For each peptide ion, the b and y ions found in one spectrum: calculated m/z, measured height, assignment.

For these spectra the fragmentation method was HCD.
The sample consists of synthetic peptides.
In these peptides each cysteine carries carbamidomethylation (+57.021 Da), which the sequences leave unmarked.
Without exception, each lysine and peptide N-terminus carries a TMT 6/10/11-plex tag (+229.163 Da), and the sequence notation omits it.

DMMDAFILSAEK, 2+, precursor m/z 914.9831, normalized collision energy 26
[722.305, 100%] b4
[1107.661, 73%] y8
[776.472, 50%] y5
[663.387, 47%] y4
[376.276, 45%] y1
[940.411, 43%] b6
[1053.495, 42%] b7
[889.556, 32%] y6
[793.342, 28%] b5
[1166.579, 28%] b8
[345.197, 24%] b1
[1036.624, 23%] y7
[576.355, 22%] y3
[607.278, 21%] b3
[505.318, 20%] y2
[1453.690, 20%] b11
[1222.688, 17%] y9
[476.238, 15%] b2
[1353.729, 12%] y10
[1484.769, 12%] y11
[1253.611, 11%] b9
[1324.648, 5%] b10

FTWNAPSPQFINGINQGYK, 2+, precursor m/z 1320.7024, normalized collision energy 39
[778.409, 100%] b4
[849.446, 79%] b5
[478.286, 50%] b2
[376.276, 45%] y1
[377.239, 45%] b1
[596.361, 40%] y3
[838.462, 35%] y5
[664.366, 33%] b3
[1122.610, 29%] y8
[1008.568, 28%] y7
[1033.530, 23%] b7
[724.419, 22%] y4
[539.339, 14%] y2
[951.546, 14%] y6
[1235.695, 9%] y9

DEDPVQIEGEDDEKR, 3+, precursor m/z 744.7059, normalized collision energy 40
[589.267, 100%] b3
[785.388, 21%] b5
[686.319, 18%] b4
[266.692, 17%] y2++
[331.213, 17%] y3++
[345.197, 17%] b1
[388.727, 17%] y4++
[175.119, 16%] y1
[822.426, 16%] y12++
[474.240, 15%] b2
[913.446, 15%] b6
[446.240, 14%] y5++
[539.272, 12%] y7++
[1077.537, 9%] y7
[661.419, 8%] y3
[532.377, 7%] y2
[776.446, 7%] y4
[1206.580, 7%] y8
[1319.664, 5%] y9
[724.365, 4%] y10++
[891.473, 3%] y5
[603.794, 2%] y8++
[660.336, 2%] y9++
[773.899, 2%] y11++
[1026.531, 2%] b7
[1029.499, 2%] b14++
[1155.573, 2%] b8
[1447.723, 2%] y10
[944.460, 1%] y14++
[1020.516, 1%] y6

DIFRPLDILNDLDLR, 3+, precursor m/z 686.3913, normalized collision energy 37
[288.203, 100%] y2
[885.485, 75%] b13++
[543.811, 55%] b7++
[771.430, 47%] b11++
[175.119, 24%] y1
[516.314, 18%] y4
[971.552, 17%] y8
[381.229, 15%] b4++
[345.197, 12%] b1
[858.468, 11%] y7
[600.353, 10%] b8++
[827.972, 10%] b12++
[1296.716, 9%] y11
[458.281, 8%] b2
[656.895, 8%] b9++
[745.384, 8%] y6
[856.988, 8%] y14++
[713.916, 6%] b10++
[605.350, 5%] b3
[1086.579, 5%] y9

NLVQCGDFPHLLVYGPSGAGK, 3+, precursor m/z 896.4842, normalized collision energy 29
[699.345, 100%] b10++
[965.525, 70%] y8
[755.887, 67%] b11++
[802.462, 67%] y7
[812.429, 49%] b12++
[745.441, 47%] y6
[376.276, 44%] y1
[1016.503, 40%] b7
[1163.572, 40%] b8
[1064.594, 37%] y9
[861.964, 30%] b13++
[1177.678, 27%] y10
[556.366, 21%] b3
[433.297, 17%] y2
[943.495, 15%] b14++
[972.006, 12%] b15++
[561.356, 11%] y4
[684.424, 11%] b4
[844.455, 11%] b5
[1290.762, 11%] y11
[457.297, 9%] b2
[1020.532, 6%] b16++
[344.213, 5%] b1
[836.475, 5%] y14++
[648.388, 4%] y5

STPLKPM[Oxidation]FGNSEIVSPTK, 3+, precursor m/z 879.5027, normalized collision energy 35
[574.376, 100%] y3
[661.408, 93%] y4
[493.326, 57%] b5++
[418.250, 48%] b2
[760.477, 48%] y5
[376.276, 45%] y1
[985.645, 29%] b5
[317.202, 26%] b1
[628.387, 19%] b4
[873.561, 19%] y6
[882.474, 17%] b12++
[477.323, 12%] y2
[1260.700, 10%] y10
[939.016, 9%] b13++
[1002.603, 7%] y7
[1089.635, 7%] y8
[774.436, 6%] b10++
[287.692, 4%] y3++
[615.370, 4%] b7++
[988.550, 4%] b14++
[1203.678, 4%] y9
[1407.768, 4%] y11
[717.415, 3%] b9++
[817.952, 3%] b11++
[1032.066, 3%] b15++
[1651.856, 3%] y13
[688.904, 1%] b8++